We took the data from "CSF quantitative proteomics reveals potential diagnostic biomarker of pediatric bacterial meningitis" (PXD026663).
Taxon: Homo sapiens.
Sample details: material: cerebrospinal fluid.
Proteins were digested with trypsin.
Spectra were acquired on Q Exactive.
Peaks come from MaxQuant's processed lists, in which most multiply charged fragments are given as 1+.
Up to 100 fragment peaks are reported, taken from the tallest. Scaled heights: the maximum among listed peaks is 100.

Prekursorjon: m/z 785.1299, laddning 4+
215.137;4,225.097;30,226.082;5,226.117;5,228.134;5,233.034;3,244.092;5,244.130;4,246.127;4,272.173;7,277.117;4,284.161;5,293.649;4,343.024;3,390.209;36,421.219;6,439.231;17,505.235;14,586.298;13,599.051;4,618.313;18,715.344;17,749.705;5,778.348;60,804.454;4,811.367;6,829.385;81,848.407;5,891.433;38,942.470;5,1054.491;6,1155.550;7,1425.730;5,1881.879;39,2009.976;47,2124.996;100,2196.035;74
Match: HSTIFENLAN(+0.98)KADRDQYELLC(+57.02)LDNTR - 90%
Calculated mass: 3136.4884 Da | Explained intensity: 93% | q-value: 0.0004 | Protein: Serotransferrin (TF, P02787) | Residues: 226-251
Fragment ions: y(17) 2125.00 | b(7) 829.39 | y(18) 2196.04 | y(6) 778.35 | y(16) 2009.98 | y(15) 1881.88 | y(7) 891.43 | y(3) 390.21 | b(2) 225.10 | y(5) 618.31 | b(6) 715.34 | b(4) 439.23 | y(4) 505.24 | b(5) 586.30 | b(7)-18 811.37 | y(17)-17^2 1054.49 | b(4)-18 421.22 | y(13)^2 848.41 | int(EN-18) 226.08 | b(19)^3 749.71 | int(EN) 244.09 | int(NL) 228.13 | b(8) 942.47 | b(5)^2 293.65 | int(N(+0.98)K) 244.13 | int(FE) 277.12 | int(TI) 215.14